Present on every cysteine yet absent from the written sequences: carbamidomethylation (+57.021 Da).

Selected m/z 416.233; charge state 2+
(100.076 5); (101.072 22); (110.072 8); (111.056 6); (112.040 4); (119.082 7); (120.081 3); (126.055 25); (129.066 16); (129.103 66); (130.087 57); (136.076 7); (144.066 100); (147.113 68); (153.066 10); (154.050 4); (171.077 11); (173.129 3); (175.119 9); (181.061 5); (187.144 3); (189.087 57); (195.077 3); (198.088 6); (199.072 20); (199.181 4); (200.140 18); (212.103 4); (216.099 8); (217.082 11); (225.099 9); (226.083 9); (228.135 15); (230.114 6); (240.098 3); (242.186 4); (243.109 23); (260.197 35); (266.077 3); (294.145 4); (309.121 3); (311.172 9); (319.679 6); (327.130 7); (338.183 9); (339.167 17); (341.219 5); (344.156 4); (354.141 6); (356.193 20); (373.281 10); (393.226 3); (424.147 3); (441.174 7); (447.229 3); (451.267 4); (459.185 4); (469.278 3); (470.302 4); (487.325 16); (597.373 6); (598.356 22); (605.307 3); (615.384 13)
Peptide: DTQNLLK
ID confidence: confident
Molecular formula: C35H62N10O13
Monoisotopic mass: 830.4498 Da
Explained intensity: 52%
Backbone bonds with an ion: 5 of 6
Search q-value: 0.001
Protein: Alpha-2-macroglobulin (A2M, F6RI47)
Residues: 964-970
Protein's organism: Equus caballus
What each peak is: imm(Q) = 101.072, y1-H2O = 129.103, y1-NH3 = 130.087, y1 = 147.113, a2 = 189.087, b2-H2O = 199.072, b2 = 217.082, y2-H2O = 242.186, y2 = 260.197, b3-H2O = 327.130, internal NLL = 341.219, internal TQN = 344.156, internal QNL = 356.193, y3 = 373.281, b4-H2O = 441.174, b4 = 459.185, internal QNLL = 469.278, y4-NH3 = 470.302, y4 = 487.325, y5-NH3 = 598.356, y5 = 615.384

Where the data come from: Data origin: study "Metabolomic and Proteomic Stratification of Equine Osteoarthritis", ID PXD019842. Species sampled: Equus caballus. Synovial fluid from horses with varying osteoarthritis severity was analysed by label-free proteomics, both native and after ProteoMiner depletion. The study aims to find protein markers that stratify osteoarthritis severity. Experimental condition: material: synovial fluid; extract: native (no depletion). enzyme=trypsin. Instrument = Q Exactive.